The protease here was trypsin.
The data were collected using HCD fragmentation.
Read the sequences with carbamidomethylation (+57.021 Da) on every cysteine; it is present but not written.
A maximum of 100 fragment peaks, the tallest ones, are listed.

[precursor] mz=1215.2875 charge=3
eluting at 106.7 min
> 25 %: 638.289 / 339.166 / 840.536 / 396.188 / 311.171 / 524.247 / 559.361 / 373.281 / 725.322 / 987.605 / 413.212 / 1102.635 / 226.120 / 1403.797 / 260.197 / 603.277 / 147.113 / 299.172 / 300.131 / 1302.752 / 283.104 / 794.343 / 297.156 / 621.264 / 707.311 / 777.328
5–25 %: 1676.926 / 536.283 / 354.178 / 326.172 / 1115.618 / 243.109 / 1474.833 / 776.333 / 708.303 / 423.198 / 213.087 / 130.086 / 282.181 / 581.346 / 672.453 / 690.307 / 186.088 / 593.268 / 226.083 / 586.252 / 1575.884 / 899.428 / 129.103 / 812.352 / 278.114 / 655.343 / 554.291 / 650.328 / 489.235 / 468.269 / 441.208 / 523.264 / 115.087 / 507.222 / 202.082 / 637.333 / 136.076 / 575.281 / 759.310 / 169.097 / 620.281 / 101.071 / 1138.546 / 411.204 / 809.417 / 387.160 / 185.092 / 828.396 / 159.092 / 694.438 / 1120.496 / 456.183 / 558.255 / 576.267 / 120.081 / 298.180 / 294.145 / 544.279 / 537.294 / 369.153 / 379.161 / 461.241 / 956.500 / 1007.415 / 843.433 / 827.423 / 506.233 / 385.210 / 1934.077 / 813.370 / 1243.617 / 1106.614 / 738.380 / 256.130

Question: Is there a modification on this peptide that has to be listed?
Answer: Affirmative: cyclisation to pyroglutamate on the N-terminus.

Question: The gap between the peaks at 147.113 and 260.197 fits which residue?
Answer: Between the peaks lies a gap of 113.084, matching leucine or isoleucine (L/I), for which the residue mass is 113.084.

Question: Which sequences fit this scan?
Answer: [Gln->pyro-Glu]-QNIGQNSSPDIYNPQAGSITTATSLDFPALWLLK
Match probability: 99%

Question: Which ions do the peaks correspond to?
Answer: 101.071 (immonium Q), 120.081 (immonium F), 129.103 (y1-H2O), 130.086 (y1-NH3), 136.076 (immonium Y), 147.113 (y1), 159.092 (immonium W), 169.097 (int. PA), 185.092 (int. SP), 186.088 (int. GQ), 202.082 (int. NS), 213.087 (int. PD), 226.083 (b2), 226.120 (int. PQ), 243.109 (int. QN), 260.197 (y2), 278.114 (int. YN), 282.181 (int. PAL), 297.156 (int. PQA), 299.172 (int. IGQ), 300.131 (int. GQN), 311.171 (a3), 326.172 (int. PDI), 339.166 (b3), 354.178 (int. PQAG), 373.281 (y3), 379.161 (b4-NH3), 387.160 (int. GQNS), 396.188 (b4), 413.212 (int. NIGQ), 441.208 (int. PQAGS), 489.235 (int. PDIY), 506.233 (b5-H2O), 507.222 (b5-NH3), 524.247 (b5), 554.291 (int. PQAGSI), 559.361 (y4), 581.346 (int. PALWL), 603.277 (int. PDIYN), 620.281 (b6-H2O), 621.264 (b6-NH3), 638.289 (b6), 707.311 (b7-H2O), 708.303 (b7-NH3), 725.322 (b7), 794.343 (b8-H2O), 812.352 (b8), 840.536 (y7), 987.605 (y8), 1007.415 (b10-NH3), 1102.635 (y9), 1106.614 (y21-H2O++), 1115.618 (y21++), 1120.496 (b11-NH3), 1302.752 (y11), 1403.797 (y12), 1474.833 (y13), 1575.884 (y14), 1676.926 (y15), 1934.077 (y18)